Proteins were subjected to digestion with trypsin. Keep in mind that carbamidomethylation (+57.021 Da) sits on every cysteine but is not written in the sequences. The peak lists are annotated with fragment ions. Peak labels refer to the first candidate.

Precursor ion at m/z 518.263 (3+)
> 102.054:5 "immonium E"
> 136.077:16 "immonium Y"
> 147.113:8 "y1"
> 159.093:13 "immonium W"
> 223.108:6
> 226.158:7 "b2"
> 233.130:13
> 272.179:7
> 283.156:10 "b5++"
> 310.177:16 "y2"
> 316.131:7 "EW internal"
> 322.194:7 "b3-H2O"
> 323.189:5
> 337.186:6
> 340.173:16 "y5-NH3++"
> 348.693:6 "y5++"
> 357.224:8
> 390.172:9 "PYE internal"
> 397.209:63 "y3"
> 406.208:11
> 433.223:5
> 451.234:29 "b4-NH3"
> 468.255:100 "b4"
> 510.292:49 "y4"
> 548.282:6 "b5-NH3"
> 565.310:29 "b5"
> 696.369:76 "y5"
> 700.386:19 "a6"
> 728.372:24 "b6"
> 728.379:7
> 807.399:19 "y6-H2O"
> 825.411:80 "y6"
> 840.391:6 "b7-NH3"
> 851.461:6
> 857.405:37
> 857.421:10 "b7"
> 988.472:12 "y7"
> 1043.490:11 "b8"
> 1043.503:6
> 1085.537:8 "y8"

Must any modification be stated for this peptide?
Nope.

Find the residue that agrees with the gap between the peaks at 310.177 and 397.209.
That is a gap of 87.032, so it matches serine (S) (residue mass 87.032).

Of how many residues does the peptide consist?
Length: 12 residues.

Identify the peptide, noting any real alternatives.
KPNQPYEWISYK
Estimated confidence: 0.99

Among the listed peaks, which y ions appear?
y1, y2, y3, y4, y5, y6, y7 and y8.